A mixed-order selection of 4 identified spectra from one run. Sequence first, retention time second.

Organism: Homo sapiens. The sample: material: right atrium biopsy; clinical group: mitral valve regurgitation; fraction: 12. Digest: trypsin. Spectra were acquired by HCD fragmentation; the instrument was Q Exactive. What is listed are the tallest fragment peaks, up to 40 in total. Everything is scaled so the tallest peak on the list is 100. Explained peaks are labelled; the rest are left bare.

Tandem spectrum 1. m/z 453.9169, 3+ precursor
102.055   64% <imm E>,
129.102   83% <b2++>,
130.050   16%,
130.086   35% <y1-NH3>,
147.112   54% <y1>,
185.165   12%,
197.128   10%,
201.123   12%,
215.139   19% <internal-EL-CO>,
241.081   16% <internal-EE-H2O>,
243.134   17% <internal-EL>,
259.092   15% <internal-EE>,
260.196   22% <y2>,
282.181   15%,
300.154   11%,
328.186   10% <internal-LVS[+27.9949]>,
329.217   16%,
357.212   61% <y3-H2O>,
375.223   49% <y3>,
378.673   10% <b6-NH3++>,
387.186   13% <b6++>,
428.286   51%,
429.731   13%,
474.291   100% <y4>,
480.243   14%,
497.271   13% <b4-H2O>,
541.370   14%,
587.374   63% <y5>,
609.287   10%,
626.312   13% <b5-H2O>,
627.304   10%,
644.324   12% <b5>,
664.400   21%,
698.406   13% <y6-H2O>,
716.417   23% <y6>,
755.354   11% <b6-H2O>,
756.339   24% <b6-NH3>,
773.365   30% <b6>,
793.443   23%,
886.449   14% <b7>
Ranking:
1) KKEEEELVS[+27.9949]LK, probability 90%
RT (min): 20.2

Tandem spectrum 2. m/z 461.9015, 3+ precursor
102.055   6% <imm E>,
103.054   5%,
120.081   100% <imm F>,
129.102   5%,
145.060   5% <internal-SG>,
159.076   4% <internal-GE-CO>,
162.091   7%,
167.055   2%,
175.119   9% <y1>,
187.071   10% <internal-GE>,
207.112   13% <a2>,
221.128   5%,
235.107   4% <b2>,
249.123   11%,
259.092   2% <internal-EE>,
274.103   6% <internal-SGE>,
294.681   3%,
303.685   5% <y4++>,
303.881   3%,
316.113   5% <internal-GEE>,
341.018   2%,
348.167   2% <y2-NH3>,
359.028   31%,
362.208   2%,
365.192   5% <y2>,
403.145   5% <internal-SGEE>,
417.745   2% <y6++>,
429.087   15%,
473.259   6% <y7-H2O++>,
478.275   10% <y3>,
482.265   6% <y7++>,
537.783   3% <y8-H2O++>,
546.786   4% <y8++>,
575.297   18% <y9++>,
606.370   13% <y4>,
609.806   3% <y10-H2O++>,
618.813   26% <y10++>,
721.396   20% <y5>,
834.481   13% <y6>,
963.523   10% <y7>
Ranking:
1) FSGEELDKLW[+3.9949]R, probability 90%
RT (min): 46.1

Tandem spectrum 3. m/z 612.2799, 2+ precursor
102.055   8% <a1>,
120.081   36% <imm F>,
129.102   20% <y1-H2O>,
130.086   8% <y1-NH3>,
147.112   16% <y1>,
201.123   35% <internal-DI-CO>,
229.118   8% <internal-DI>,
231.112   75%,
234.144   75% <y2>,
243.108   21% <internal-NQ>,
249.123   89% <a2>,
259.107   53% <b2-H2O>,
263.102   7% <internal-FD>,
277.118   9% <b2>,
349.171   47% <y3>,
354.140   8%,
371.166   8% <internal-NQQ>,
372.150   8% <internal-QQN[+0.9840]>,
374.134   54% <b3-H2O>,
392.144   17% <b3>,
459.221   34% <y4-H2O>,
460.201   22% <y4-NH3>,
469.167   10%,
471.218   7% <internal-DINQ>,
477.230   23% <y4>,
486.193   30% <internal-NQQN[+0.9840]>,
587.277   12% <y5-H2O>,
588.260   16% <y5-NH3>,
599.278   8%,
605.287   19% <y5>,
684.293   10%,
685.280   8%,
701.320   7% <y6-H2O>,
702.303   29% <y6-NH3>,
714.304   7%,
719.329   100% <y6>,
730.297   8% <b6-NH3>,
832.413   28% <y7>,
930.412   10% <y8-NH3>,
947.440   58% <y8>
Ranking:
1) EFDINQQN[+0.9840]SK, probability 99%
RT (min): 21.7

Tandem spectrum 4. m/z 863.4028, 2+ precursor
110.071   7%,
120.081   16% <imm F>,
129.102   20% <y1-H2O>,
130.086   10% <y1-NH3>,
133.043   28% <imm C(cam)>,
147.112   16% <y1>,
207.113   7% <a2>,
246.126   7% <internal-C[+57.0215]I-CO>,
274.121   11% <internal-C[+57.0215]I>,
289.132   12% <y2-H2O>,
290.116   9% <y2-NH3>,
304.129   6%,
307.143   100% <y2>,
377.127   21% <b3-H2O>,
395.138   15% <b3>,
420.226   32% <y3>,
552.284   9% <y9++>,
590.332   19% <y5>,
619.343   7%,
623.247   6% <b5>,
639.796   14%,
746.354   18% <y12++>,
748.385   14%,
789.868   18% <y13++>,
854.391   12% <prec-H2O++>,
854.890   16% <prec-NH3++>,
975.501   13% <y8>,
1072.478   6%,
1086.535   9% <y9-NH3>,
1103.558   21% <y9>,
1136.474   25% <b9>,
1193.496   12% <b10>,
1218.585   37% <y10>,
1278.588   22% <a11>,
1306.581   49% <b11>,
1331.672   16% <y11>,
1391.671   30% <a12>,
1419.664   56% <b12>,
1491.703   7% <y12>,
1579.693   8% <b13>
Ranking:
1) FSC[+57.0215]IDQNRDGIIC[+57.0215]K, probability 99%
RT (min): 28.6